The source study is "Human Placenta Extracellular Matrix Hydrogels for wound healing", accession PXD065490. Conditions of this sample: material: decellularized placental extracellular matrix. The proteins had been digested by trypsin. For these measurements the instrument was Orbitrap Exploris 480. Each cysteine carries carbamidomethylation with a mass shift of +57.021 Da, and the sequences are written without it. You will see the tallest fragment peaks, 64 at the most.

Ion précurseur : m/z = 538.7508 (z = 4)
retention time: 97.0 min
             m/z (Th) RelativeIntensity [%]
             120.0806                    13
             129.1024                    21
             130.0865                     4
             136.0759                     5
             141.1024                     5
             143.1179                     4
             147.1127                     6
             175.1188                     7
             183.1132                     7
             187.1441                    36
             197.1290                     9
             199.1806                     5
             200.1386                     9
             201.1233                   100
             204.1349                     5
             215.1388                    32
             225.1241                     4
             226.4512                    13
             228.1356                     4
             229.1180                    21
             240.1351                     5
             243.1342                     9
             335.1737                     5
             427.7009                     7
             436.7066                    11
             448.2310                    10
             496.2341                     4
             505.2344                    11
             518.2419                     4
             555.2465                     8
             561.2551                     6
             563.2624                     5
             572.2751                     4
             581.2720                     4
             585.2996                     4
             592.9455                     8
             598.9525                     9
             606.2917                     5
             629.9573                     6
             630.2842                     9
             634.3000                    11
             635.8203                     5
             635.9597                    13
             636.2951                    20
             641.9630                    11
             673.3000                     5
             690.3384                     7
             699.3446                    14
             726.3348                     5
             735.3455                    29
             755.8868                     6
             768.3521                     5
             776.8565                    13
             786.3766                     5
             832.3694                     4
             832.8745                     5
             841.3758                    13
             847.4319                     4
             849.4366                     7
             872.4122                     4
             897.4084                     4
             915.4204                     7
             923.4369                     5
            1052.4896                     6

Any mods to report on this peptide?
No modification to report.

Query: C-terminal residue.
Arginine (R).

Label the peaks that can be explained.
175.1188  y1+ +R
448.2310  y3+ +LC
563.2624  y4+ +D
634.3000  y5+ +A
735.3455  y6+ +T
436.7066  y7++ +H
505.2344  y8++ +H
726.3348  y12++
776.8565  y13++ +T
518.2419  y13+++
841.3758  y14++ +E
561.2551  y14+++
598.9525  y15+++ +L
641.9630  y16+++ +E
229.1180  b2+ +DL
872.4122  b8+
572.2751  b10++ +RD
427.7009  y7-H2O++
496.2341  y8-H2O++
768.3521  y13-NH3++
832.3694  y14-H2O++
832.8745  y14-NH3++
786.3766  b14-H2O++
201.1233  a2+
215.1388  internal LE-CO
225.1241  internal LE-H2O
243.1342  internal LE

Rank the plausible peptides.
DLELETNGRDHHTADLCR
Probability: 99%
Also possible: none

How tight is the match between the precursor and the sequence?
The calculated m/z equals 538.7514; accordingly, the error equals -1.0 ppm.

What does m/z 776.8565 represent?
The peak at m/z 776.8565 comes from y13++, that is, the last 13 residues (TNGRDHHTADLCR), charge 2+.

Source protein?
Protein-glutamine gamma-glutamyltransferase 2 (TGM2, P21980), residues 11 to 28.

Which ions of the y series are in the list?
y1, y3, y4, y5, y6, y7, y8, y12, y13, y14, y15 and y16.